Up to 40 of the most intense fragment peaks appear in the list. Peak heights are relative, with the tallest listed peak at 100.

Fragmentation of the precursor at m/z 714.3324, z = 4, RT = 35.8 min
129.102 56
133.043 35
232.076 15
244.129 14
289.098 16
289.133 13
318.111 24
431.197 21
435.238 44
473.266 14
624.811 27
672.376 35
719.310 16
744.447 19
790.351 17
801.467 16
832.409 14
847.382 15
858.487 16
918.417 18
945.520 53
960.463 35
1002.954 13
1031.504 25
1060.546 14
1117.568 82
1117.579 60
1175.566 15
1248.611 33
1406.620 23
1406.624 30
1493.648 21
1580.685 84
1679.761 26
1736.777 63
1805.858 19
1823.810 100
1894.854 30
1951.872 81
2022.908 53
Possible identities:
  IKDAMIC(+57.02)AGASGVSS(-18.01)C(+57.02)M(+15.99)GDSGGPLVC(+57.02)KK (65%)
  IKDAMIC(+57.02)AGASGVS(-18.01)SC(+57.02)M(+15.99)GDSGGPLVC(+57.02)KK (20%)
Explained peaks (best match):
ion	m/z
y1-H2O	129.102
immonium C(cam)	133.043
C(+57.02)A internal	232.076
KD internal	244.129
C(+57.02)AG internal	289.098
C(+57.02)K internal	289.133
DAM internal	318.111
DAMI internal	431.197
y3	435.238
y9^2	473.266
b6	672.376
y6	744.447
y7	801.467
b7	832.409
y8	858.487
y9	945.520
b9	960.463
y21-H2O^2	1002.954
b10	1031.504
y10	1060.546
y11	1117.568
b12	1175.566
y13-H2O	1406.624
y14	1493.648
y15	1580.685
y16	1679.761
y17	1736.777
y18	1823.810
y19	1894.854
y20	1951.872
y21	2022.908

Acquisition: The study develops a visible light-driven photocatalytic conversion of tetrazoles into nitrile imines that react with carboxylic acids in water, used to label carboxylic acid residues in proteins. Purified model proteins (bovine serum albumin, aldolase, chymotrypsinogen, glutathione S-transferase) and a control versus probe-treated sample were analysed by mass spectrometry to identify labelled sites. Proteins were proteolysed with trypsin. Method used for fragmentation: HCD.